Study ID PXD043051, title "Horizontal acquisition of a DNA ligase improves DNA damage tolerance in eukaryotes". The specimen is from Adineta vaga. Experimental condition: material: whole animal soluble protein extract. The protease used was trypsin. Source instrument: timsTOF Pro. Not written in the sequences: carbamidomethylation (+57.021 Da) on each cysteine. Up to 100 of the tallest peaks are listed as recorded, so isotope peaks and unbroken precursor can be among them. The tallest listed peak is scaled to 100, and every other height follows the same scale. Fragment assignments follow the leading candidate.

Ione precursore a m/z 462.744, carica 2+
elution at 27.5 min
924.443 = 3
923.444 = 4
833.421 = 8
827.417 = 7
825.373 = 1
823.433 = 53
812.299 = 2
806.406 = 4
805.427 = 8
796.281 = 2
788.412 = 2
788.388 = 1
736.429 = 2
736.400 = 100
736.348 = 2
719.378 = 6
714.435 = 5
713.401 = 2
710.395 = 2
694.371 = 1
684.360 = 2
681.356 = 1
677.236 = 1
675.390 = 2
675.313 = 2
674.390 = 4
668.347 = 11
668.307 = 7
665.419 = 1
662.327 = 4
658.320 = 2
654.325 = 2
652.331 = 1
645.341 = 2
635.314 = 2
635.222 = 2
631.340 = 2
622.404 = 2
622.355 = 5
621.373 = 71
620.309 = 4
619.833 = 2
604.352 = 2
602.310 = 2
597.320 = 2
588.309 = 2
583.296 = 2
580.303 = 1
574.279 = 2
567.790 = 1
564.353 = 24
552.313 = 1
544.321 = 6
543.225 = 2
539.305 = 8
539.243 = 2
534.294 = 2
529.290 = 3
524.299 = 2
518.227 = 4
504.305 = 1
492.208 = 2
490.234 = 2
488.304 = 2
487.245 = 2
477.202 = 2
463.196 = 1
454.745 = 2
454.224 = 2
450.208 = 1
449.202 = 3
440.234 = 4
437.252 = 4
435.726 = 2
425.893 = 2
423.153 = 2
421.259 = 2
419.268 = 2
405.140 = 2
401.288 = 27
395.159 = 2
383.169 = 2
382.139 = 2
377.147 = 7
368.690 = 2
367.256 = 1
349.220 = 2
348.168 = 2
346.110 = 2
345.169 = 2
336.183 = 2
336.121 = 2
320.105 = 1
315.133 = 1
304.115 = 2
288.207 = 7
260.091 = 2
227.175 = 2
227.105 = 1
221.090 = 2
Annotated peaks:
y2	288.207
y3	401.288
y4	564.353
y5	621.373
y6	736.400
y7	823.433
b3	304.115
y5-17	604.352
y6-17	719.378
y7-18	805.427
y7-17	806.406
internal LL	227.175
internal SDG	260.091
internal DGY	336.121
internal SDGY	423.153
internal DGYL	449.202
internal DGYL iso1	450.208
What it could be: {"TSDGYLLR": "almost certain, 99%"}
Mods: none
Formula: C40H65N11O14
Monoisotopic mass: 923.4712 Da